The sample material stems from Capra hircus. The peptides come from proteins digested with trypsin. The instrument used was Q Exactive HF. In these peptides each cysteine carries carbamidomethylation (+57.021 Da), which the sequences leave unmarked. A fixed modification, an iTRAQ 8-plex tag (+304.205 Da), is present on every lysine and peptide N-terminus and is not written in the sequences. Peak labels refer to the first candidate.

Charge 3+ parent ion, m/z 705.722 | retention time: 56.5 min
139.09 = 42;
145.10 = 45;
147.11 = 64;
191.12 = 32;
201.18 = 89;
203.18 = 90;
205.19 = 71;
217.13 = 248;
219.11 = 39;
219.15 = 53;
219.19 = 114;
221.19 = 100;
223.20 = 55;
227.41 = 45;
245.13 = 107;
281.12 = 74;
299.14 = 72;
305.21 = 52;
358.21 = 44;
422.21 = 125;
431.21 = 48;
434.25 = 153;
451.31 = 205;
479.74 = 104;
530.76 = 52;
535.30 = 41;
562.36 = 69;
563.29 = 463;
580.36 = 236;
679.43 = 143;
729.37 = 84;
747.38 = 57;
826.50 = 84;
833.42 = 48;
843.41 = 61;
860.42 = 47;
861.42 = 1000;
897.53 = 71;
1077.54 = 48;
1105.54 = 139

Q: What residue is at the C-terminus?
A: K, that is, lysine.

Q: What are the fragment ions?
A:
451.31  y1 +K
580.36  y2 +E
679.43  y3 +V
826.50  y4 +F
897.53  y5 +A
434.25  b1 +E
563.29  b2 +E
747.38  b4 +PS
861.42  b5 +N
1105.54  b7 +PF
562.36  y2-H2O
729.37  b4-H2O
843.41  b5-H2O
535.30  a2
833.42  a5
191.12  AF-CO internal
217.13  PF-CO internal
219.11  AF internal
245.13  PF internal

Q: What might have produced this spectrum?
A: EEPSNPFLAFVEK
Posterior probability: 0.99
Also possible: none in contention

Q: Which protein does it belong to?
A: Lysine-specific demethylase (KDM3B, A0A452G3P0), residues 629 to 641; the same sequence is also encoded elsewhere (other genes: 3).

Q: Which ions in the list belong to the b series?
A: b1, b2, b4, b5 and b7.

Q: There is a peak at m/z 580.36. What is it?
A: The peak at m/z 580.36 belongs to y2, i.e. the last 2 residues (EK), charge 1+.